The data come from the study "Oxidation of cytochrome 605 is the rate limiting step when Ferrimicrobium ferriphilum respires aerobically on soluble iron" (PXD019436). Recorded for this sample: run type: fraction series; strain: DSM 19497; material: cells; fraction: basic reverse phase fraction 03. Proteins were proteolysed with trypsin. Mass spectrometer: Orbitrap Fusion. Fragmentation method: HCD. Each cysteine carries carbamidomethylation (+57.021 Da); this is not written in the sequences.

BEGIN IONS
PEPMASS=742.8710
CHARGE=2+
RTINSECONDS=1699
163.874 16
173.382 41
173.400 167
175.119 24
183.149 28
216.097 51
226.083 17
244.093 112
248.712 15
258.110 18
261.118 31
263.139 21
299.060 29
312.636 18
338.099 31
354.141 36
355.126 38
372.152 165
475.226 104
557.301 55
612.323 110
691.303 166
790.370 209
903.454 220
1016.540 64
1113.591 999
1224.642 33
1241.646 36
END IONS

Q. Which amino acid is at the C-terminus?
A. Arginine, i.e. R.

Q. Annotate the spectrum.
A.
y1 175.119
y5 475.226
y7 691.303
y8 790.370
y9 903.454
y10 1016.540
y11 1113.591
y11^2+ 557.301
y12 1241.646
b2 244.093
b3 372.152
y12-18^2+ 612.323
b2-18 226.083
b3-18 354.141
b3-17 355.126
a2 216.097
internal-EQ 258.110

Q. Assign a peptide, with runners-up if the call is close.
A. NEQPILVTDAGGDR, 0.99

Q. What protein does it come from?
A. Uncharacterized protein (FEAC_27280, A0A0D8FRD7), residues 157 to 170.

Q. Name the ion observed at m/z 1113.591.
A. Peak at m/z 1113.591, assigned y11: the last 11 residues (PILVTDAGGDR), charge 1+.